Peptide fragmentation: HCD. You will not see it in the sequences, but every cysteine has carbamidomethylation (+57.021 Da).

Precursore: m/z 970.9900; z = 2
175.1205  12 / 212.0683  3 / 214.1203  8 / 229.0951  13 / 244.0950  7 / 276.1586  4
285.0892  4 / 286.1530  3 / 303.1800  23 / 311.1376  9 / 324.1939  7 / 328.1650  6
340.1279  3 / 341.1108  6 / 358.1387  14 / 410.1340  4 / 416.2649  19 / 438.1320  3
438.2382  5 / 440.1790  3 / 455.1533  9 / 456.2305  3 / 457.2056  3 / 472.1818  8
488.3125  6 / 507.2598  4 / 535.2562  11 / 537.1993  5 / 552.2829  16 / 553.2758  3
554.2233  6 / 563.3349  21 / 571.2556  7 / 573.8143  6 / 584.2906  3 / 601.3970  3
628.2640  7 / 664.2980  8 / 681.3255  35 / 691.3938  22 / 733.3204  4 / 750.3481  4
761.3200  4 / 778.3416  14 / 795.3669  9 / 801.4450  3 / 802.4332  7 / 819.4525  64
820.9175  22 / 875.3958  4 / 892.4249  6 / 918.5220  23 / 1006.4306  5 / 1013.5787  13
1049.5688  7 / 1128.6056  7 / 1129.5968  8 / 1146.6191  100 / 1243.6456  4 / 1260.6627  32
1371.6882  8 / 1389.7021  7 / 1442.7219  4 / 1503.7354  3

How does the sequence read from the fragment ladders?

Converting the precursor at m/z 970.9900 (2+) to neutral mass gives 1939.965 Da.

The y-ion series, read from the C-terminus, with a start of 19.018 (water plus a proton):
y1 175.1205: +156.1027 = R
y2 303.1800: +128.0595 = Q
y3 416.2649: +113.0849 = L/I
y4 563.3349: +147.0700 = F
y5 691.3938: +128.0589 = Q
y6 819.4525: +128.0587 = Q
y7 918.5220: +99.0695 = V
y8 1049.5688: +131.0468 = M
y9 1146.6191: +97.0503 = P
y10 1260.6627: +114.0436 = N
y11 1389.7021: +129.0394 = E
Last y -> MH+ (whole peptide): 551.27 = an open gap

b ions, from the N-terminus, starting at a proton (1.007):
b 324.1939: +323.1866 = an open gap
b 438.2382: +114.0443 = N
b 552.2829: +114.0447 = N
b 681.3255: +129.0426 = E
b 795.3669: +114.0414 = N
b 892.4249: +97.0580 = P

Sequence with mass gaps: (323.1866 Da)NNENPMVQQFLQR. Each L may be isoleucine.

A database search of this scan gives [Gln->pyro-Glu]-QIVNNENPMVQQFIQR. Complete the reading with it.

Gap 323.1866 -> [Gln->pyro-Glu]-QIV (323.185)
Peptide mass: 1939.957 Da (calculated).

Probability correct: 99%
Marked peaks:
175.1205: y1
214.1203: VN internal
229.0951: NN internal
244.0950: NE internal
286.1530: y2-NH3
303.1800: y2
324.1939: b3
328.1650: VNN internal
340.1279: NNE-H2O internal
358.1387: NNE internal
416.2649: y3
438.2382: b4
456.2305: PMVQ internal
457.2056: VNNE internal
472.1818: NNEN internal
535.2562: b5-NH3
552.2829: b5
563.3349: y4
573.8143: y9²⁺
584.2906: PMVQQ internal
664.2980: b6-NH3
681.3255: b6
691.3938: y5
778.3416: b7-NH3
795.3669: b7
802.4332: y6-NH3
819.4525: y6
875.3958: b8-NH3
892.4249: b8
918.5220: y7
1006.4306: b9-NH3
1049.5688: y8
1129.5968: y9-NH3
1146.6191: y9
1243.6456: y10-NH3
1260.6627: y10
1371.6882: y11-H2O
1389.7021: y11